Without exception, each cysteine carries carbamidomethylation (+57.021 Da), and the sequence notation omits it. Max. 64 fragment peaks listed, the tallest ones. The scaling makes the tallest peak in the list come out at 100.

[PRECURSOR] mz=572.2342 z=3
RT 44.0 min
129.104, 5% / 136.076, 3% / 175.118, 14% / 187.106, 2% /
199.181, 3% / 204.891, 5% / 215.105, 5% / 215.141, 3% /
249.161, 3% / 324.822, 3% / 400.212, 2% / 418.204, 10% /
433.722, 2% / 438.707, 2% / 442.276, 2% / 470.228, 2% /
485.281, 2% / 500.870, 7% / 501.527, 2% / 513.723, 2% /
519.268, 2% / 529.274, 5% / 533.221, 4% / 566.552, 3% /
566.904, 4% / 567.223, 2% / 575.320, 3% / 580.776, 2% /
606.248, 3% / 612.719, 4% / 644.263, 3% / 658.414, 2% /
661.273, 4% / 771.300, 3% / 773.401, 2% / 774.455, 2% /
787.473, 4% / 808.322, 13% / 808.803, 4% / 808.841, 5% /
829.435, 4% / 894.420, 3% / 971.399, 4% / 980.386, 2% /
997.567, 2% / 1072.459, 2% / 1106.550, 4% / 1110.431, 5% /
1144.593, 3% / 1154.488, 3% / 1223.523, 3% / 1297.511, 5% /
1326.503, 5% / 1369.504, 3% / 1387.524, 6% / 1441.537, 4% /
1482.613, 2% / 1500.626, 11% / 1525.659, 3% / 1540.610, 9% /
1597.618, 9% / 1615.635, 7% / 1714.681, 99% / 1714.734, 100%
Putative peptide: VDLYNPEGQQDQDR, carrying a calcium ion in place of two protons (+37.947 Da) at an undetermined site [very likely, 90%]
Observed mass: 1713.681 Da
Identified fragments:
175.118,y1
418.204,y3
533.221,y4
1110.431,y9
1387.524,y11
1500.626,y12
1615.635,y13
808.322,y13++
215.105,b2
1297.511,b11
1540.610,b13
644.263,y5-NH3
1369.504,y11-H2O
1482.613,y12-H2O
1597.618,y13-H2O
187.106,a2
566.552,prec-NH3+++
136.076,Imm-Y

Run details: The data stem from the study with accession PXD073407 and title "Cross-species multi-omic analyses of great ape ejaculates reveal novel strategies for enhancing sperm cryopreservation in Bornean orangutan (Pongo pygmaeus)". The study's record names Pan troglodytes and Pongo pygmaeus. Digestion of the proteins employed trypsin. Measured on Orbitrap Fusion.